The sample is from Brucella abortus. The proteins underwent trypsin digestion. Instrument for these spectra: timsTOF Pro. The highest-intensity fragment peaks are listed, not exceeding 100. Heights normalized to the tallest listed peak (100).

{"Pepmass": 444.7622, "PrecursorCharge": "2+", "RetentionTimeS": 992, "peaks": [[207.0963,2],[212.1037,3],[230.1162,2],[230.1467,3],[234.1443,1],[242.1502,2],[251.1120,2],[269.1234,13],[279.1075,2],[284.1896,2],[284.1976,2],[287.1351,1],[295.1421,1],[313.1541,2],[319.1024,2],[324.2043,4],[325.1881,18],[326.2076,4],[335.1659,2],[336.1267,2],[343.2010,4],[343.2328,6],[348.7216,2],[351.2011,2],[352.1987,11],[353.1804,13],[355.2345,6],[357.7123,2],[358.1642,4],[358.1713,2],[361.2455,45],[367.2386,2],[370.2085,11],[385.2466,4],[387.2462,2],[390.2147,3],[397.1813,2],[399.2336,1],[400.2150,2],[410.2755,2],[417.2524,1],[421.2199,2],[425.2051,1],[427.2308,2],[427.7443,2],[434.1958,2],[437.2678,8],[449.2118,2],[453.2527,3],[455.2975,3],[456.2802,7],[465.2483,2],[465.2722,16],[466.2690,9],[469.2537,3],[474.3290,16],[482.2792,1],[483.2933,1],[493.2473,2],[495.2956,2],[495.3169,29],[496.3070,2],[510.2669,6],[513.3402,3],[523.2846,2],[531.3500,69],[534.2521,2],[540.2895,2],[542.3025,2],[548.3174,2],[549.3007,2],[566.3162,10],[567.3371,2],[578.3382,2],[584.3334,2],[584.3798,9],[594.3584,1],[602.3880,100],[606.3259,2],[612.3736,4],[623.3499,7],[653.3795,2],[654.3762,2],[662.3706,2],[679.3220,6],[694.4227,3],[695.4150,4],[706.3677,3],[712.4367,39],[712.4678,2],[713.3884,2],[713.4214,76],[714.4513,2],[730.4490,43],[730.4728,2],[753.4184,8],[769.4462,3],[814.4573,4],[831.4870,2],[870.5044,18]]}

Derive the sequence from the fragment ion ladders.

Taking the precursor at m/z 444.7622 with its charge of 2+, we get a neutral mass of 887.510 Da.

Reading the y ions from the C-terminus, with water plus a proton (19.018) as the start:
y? 361.2455: +342.2277 = a gap, not read here
y? 474.3290: +113.0835 = L/I
y? 531.3500: +57.0210 = G
y? 602.3880: +71.0380 = A
y? 730.4490: +128.0610 = Q
y? 831.4870: +101.0380 = T
From the last y ion to the whole peptide (MH+): 57.03 = G

b series, N-terminal end first, starting from the mass of a proton (1.007):
b? 287.1351: +286.1278 = a gap, not read here
b? 358.1713: +71.0362 = A

So far the sequence reads GTQAGL[342.2277 Da], with masses in place of the unread parts. L is written for L/I.

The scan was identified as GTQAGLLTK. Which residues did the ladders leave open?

342.2277 Da is LTK, whose residues add up to 342.227.
The whole peptide comes to 887.508 Da, against 887.510 measured.

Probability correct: 99%
Ions assigned:
  361.2455 y_3
  474.3290 y_4
  531.3500 y_5
  602.3880 y_6
  730.4490 y_7
  831.4870 y_8
  287.1351 b_3
  358.1713 b_4
  230.1467 y_2-H2O
  343.2328 y_3-H2O
  513.3402 y_5-H2O
  584.3798 y_6-H2O
  712.4367 y_7-H2O
  713.4214 y_7-NH3
  269.1234 b_3-H2O
  397.1813 b_5-H2O
  510.2669 b_6-H2O
  623.3499 b_7-H2O
  242.1502 int(AGL)
  284.1976 int(GLL)
  355.2345 int(AGLL)
  370.2085 int(QAGL)
  385.2466 int(GLLT)